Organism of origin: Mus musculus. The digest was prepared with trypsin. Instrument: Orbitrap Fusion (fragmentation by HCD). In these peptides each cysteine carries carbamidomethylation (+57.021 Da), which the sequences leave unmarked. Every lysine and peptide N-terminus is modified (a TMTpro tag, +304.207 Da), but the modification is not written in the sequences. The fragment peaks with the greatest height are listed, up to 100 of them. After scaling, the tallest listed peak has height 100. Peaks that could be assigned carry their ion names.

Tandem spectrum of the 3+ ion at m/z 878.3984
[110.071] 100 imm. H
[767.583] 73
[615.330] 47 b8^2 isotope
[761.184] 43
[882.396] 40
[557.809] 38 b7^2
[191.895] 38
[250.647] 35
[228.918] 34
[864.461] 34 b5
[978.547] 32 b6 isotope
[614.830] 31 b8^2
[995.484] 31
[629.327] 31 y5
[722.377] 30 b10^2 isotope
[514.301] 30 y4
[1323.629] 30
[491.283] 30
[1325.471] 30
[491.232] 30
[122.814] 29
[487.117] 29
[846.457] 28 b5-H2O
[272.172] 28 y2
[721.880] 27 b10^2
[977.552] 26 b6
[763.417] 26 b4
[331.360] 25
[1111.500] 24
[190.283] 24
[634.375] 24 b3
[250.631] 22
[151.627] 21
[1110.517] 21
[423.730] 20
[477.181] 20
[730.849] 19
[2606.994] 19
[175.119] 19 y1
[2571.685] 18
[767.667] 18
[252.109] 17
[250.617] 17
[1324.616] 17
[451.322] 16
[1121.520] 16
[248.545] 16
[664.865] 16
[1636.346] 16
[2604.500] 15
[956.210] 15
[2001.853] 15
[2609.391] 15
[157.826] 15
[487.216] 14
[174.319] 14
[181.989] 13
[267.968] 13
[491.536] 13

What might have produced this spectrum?
* SLEETLHNVDLS(+79.97)S(+79.97)DDELPR	almost certain, 99%

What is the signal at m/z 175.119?
The peak at m/z 175.119 is the ion y1, which here means the last residue (R), charge 1+.

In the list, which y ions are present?
y1, y2, y4 and y5.

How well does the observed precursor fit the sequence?
Theory gives m/z 878.3950; the error is then +3.9 ppm.